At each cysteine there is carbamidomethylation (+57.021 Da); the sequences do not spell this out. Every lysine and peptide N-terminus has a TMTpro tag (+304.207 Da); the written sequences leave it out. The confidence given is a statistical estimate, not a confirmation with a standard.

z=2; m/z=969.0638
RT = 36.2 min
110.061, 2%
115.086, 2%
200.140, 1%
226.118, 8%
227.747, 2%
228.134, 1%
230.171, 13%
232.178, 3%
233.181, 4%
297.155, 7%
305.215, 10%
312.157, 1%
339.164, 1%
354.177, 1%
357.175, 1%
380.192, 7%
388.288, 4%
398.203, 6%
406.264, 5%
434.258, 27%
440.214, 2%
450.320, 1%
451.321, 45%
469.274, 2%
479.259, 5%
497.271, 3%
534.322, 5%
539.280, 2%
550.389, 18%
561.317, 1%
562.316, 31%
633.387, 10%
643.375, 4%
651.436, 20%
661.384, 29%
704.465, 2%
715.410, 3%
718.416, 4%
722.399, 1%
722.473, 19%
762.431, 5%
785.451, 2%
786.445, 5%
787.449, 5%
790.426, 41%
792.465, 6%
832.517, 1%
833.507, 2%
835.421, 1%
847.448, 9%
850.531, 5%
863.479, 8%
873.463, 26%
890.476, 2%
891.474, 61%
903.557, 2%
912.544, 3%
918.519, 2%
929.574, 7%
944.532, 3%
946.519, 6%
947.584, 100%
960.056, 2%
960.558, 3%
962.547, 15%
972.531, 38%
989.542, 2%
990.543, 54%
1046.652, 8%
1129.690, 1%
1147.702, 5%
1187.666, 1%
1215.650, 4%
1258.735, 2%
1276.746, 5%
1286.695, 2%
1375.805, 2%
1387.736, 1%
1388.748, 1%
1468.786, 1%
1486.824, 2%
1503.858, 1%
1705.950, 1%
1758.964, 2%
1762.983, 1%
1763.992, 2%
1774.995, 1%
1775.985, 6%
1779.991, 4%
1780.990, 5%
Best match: EQVETVPQATVK, 99%
Modified residues: only the fixed ones
Elemental formula: C73[13C]14H147N17[15N]4O27
Error: +0.2 ppm
Intensity explained: 83%
Protein match: Histone-lysine N-methyltransferase NSD3 (NSD3, Q9BZ95)
Protein positions: 602-613
Protein's organism: Homo sapiens
Stretches of unproven order: none
Matched peaks: y(1) = 451.321 | y(2) = 550.389 | y(3) = 651.436 | y(4) = 722.473 | y(5) = 850.531 | y(6) = 947.584 | y(7) = 1046.652 | y(8) = 1147.702 | y(9) = 1276.746 | y(10) = 1375.805 | y(11) = 1503.858 | b(1) = 434.258 | b(2) = 562.316 | b(3) = 661.384 | b(4) = 790.426 | b(5) = 891.474 | b(6) = 990.543 | b(8) = 1215.650 | b(9) = 1286.695 | b(10) = 1387.736 | y(4)-H2O = 704.465 | y(5)-H2O = 832.517 | y(5)-NH3 = 833.507 | y(6)-H2O = 929.574 | y(8)-H2O = 1129.690 | y(9)-H2O = 1258.735 | b(3)-H2O = 643.375 | b(5)-H2O = 873.463 | b(6)-H2O = 972.531 | b(11)-H2O = 1468.786 | a(1) = 406.264 | a(2) = 534.322 | a(3) = 633.387 | a(4) = 762.431 | a(5) = 863.479 | a(6) = 962.547 | a(8) = 1187.666 | p-H2O++ = 960.056 | p-NH3++ = 960.558 | int QV-CO = 200.140 | int PQ = 226.118 | int QV = 228.134 | int PQA = 297.155 | int QVE-H2O = 339.164 | int QVE = 357.175 | int PQAT = 398.203 | int PQATV = 497.271 | tag ion = 305.215 | b(10) isotope = 1388.748

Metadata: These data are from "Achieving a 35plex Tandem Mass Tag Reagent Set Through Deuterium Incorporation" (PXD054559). Taxon: Homo sapiens. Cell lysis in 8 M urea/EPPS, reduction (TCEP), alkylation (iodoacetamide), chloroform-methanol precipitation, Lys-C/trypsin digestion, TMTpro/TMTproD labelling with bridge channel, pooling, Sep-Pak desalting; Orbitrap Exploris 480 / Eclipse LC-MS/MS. Experimental condition: material: cells. Protease: trypsin. The peptide ions were fragmented by HCD.